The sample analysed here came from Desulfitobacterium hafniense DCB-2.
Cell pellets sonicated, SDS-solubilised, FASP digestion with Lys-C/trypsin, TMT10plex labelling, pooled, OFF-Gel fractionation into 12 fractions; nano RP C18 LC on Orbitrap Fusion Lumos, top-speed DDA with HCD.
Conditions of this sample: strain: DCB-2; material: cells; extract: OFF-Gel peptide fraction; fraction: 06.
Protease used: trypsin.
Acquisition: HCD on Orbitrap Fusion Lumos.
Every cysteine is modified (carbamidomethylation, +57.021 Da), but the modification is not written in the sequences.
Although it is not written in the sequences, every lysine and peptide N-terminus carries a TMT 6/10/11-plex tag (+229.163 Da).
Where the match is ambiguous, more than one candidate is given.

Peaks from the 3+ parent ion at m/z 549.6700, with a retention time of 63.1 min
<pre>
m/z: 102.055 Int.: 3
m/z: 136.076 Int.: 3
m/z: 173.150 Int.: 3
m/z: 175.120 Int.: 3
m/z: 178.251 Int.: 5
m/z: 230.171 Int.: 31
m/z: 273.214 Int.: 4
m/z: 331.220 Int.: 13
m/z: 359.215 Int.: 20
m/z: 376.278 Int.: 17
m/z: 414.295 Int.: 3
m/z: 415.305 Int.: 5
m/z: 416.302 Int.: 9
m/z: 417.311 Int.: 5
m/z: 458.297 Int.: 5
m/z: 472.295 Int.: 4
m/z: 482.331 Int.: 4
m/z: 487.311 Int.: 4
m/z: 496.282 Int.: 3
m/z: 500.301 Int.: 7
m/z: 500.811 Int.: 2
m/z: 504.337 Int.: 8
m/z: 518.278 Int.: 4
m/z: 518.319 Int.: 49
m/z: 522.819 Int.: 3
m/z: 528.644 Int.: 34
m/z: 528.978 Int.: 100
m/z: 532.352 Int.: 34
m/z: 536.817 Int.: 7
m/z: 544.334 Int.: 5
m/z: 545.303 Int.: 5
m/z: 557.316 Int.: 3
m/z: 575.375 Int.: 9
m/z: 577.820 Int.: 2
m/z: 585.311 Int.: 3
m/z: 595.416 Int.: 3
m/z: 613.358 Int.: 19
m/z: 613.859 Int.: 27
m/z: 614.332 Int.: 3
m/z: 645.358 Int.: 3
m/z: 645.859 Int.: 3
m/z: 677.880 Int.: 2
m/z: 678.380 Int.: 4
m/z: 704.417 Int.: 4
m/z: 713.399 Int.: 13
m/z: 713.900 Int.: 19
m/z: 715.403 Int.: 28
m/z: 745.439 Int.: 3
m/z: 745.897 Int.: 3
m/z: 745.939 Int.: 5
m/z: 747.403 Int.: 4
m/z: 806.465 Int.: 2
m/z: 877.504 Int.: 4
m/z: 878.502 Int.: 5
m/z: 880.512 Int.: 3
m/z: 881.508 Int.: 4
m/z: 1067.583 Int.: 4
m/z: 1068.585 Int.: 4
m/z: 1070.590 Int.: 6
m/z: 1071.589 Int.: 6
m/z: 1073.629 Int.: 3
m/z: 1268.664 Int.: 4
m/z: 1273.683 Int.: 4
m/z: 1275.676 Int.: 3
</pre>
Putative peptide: RILTTEEAQK
Posterior probability: 0.90
Alternative assignments: nothing close
Elemental formula: C66[13C]8H129N17[15N]2O22
Monoisotopic mass: 1645.9769 Da
Error: +6.9 ppm
Bonds covered: 5 of 9
Taxon: Desulfitobacterium hafniense
Observed mass: 1645.988 Da
Order taken from the database: R1-L3, T4-E6
Explained peaks:
ion	m/z
imm E	102.055
whole tag	230.171
y1	376.278
b6++	472.295
b2-NH3	482.331
y2-NH3	487.311
y2	504.337
y7++	518.278
b7++	536.817
y3	575.375
b3-NH3	595.416
y4	704.417